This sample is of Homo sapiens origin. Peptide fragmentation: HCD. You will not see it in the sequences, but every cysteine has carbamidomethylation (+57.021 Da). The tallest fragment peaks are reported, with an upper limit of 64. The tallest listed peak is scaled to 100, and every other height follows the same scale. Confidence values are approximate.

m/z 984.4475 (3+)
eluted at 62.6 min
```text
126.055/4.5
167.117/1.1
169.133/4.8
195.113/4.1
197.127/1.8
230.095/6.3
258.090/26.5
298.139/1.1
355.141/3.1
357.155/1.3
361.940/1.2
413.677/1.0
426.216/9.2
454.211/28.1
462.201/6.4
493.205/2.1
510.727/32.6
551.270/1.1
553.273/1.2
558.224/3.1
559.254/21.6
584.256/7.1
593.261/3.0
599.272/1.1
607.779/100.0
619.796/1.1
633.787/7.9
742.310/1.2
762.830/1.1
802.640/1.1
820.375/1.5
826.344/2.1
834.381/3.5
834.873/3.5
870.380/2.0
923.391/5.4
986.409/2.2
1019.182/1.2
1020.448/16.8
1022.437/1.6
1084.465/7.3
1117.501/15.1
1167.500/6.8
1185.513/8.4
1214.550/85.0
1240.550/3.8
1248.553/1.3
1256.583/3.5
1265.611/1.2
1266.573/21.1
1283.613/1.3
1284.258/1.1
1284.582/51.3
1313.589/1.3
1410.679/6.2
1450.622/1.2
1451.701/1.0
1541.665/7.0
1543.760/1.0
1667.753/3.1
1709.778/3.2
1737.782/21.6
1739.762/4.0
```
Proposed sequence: [+42.0106]-HYTNPSQDVTVPCPVPPPPPCCHPR
Probability correct: 0.99
Modified residues: acetylation on the N-terminus
Chemical formula: C128H191N37O38S3
Monoisotopic mass: 2950.3313 Da
Precursor error: -3.6 ppm
Share of listed intensity explained: 91%
Observed mass: 2950.321 Da
Peak identities:
mz,ion
607.78,y10++
1214.55,y10
1284.58,b11
510.73,y8++
454.21,internal VPCP
258.09,internal PC
559.25,y9++
1737.78,b15
1266.57,b11-H2O
1020.45,y8
1117.50,y9
1185.51,b10
633.79,b11-H2O++
1084.47,b9
584.26,b10-H2O++
1541.67,b13
1167.50,b10-H2O
462.20,y7++
230.10,internal PC-CO
1410.68,y12
923.39,y7
169.13,internal VP-CO
195.11,internal PP
834.38,y14++
1256.58,a11
558.22,b4
355.14,internal PCP
1667.75,y14
593.26,b10++
826.34,y6
493.21,b8++
870.38,b7
197.13,internal VP
357.16,internal VPC
742.31,b6
167.12,internal PP-CO
599.27,y10-NH3++
762.83,b13-NH3++
413.68,y6++